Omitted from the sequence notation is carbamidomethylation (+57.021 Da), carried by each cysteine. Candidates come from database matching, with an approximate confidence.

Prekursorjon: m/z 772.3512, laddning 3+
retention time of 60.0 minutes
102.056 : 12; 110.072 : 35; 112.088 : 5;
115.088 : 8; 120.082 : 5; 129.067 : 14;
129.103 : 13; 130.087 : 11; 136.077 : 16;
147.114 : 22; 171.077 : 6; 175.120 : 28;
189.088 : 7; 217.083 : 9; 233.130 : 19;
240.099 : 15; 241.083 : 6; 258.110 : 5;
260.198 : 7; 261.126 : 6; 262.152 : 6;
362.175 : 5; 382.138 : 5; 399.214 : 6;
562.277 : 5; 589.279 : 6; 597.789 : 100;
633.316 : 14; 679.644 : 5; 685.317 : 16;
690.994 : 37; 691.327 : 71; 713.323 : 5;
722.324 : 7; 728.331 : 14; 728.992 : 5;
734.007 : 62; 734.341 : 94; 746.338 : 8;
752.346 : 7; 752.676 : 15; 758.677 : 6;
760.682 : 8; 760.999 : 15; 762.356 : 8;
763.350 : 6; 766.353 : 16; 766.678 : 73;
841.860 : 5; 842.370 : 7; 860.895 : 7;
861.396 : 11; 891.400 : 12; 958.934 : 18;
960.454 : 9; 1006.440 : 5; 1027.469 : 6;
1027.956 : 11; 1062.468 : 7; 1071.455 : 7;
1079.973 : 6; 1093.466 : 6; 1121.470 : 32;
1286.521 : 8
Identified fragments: [(175.12, "y1"), (262.15, "y2"), (399.21, "y3"), (562.28, "y4"), (633.32, "y5"), (762.36, "y6"), (891.40, "y7"), (597.79, "y9 2+"), (860.90, "y13 2+"), (690.99, "y16 3+"), (734.01, "y17 3+"), (382.14, "b3"), (1121.47, "b9"), (841.86, "b13 2+"), (589.28, "y9-NH3 2+"), (958.93, "y15-NH3 2+"), (1027.47, "y16-NH3 2+"), (217.08, "a2"), (766.35, "precursor-H2O 3+"), (766.68, "precursor-NH3 3+"), (102.06, "imm. E"), (110.07, "imm. H"), (112.09, "imm. R-NH3"), (120.08, "imm. F"), (136.08, "imm. Y"), (691.33, "y16 3+ isotope"), (734.34, "y17 3+ isotope"), (861.40, "y13 2+ isotope")]
ID: DEHGRAYYEFREEAYHSR - very strong, 99%
Molecular formula: C101H139N31O33; Calculated monoisotopic mass: 2314.0152 Da; Error: +7.2 ppm; Intensity explained: 68%; Backbone bonds with an ion: 12 of 17; From protein: Heterogeneous nuclear ribonucleoprotein U-like protein 2 (HNRNPUL2, Q1KMD3); Measured neutral mass: 2314.032 Da; Order not shown by the fragments: G4-R5, A6-E9, F10-R11

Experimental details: Biological source: Homo sapiens. Recorded for this sample: method: Q Exactive, LC-MS/MS. The protease used was trypsin. Dissociation method: HCD.